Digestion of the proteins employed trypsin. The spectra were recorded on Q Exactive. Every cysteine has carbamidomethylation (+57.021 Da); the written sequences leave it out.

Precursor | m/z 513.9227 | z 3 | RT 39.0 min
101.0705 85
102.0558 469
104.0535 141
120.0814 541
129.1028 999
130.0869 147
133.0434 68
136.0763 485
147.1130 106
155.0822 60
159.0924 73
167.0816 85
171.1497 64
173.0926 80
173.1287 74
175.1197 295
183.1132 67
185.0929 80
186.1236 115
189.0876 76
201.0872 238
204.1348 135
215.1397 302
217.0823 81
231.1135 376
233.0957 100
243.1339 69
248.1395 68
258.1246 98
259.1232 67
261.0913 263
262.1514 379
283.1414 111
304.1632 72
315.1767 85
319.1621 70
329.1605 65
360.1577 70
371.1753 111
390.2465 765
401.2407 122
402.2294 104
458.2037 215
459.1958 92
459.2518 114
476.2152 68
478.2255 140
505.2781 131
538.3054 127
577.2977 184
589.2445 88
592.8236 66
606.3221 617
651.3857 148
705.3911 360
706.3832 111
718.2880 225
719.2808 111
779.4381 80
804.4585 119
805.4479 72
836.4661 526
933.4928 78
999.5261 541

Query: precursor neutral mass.
First m/z − 1.00728, then × 3: 1538.746 Da.

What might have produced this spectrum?
QFAEMEVVTDSRK (prob. 99%)

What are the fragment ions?
a1 (101.0705), imm(E) (102.0558), imm(M) (104.0535), imm(F) (120.0814), y1-H2O (129.1028), y1-NH3 (130.0869), y1 (147.1130), a2 (248.1395), b2-H2O (258.1246), b3-H2O (329.1605), internal MEV (360.1577), y3 (390.2465), b4-H2O (458.2037), b4 (476.2152), y4 (505.2781), b5-H2O (589.2445), y5 (606.3221), y6 (705.3911), b6-H2O (718.2880), y7 (804.4585)
Further peaks fit a co-eluting peptide: LEDGKYGQLTYVR (3+), giving y1 (175.1197), b2 (243.1339), y5 (651.3857), y6 (779.4381), y7 (836.4661), y8 (999.5261)